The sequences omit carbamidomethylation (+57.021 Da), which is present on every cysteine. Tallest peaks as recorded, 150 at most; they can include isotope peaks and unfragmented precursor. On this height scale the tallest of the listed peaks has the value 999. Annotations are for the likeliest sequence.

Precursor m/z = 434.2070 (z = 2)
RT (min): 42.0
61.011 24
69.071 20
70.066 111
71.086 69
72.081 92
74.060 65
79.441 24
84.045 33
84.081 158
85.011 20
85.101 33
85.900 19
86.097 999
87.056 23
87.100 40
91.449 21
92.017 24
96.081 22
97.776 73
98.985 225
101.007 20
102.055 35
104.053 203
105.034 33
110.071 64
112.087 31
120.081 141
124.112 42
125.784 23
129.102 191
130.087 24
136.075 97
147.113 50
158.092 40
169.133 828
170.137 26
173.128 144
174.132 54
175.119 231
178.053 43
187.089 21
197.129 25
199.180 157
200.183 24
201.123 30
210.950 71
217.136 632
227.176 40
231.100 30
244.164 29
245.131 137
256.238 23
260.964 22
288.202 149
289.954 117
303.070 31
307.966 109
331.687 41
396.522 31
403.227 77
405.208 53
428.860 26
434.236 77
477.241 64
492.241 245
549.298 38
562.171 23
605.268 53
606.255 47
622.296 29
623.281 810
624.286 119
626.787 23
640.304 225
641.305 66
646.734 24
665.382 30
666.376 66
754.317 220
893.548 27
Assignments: y1 at 175.12; y3 at 405.21; y4 at 492.24; y5 at 623.28; y6 at 754.32; b2 at 245.13; y1-17 at 158.09; y5-18 at 605.27; y5-17 at 606.26; a2 at 217.14; T immonium at 74.06; E-18 immonium at 84.05; L/I immonium at 86.10; E immonium at 102.06; M immonium at 104.05; R-17 immonium at 112.09; L/I immonium 13C at 87.10; y5 13C at 624.29
Proposed sequence: LMMSTER (almost certain, 98%)
Formula: C34H62N10O12S2; Bonds covered: 5 of 6; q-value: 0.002; Observed mass: 866.399 Da; Residues the ladder does not order: T5-E6

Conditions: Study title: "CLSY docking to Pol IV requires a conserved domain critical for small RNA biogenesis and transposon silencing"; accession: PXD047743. Organism: Arabidopsis thaliana. Immunoprecipitation and mass spectrometry of Pol IV complexes from Arabidopsis flowers. NRPD1-3xFLAG variants (wild type, CYC to AAA, YPMF to AAAA) were expressed in nrpd1-3 mutants to test association with CLSY proteins. Non-transgenic wild type controls were used for CLSY IPs. Conditions of this sample: material: flowers, immunoprecipitated. Proteolysis: trypsin. Instrument of acquisition: Q Exactive.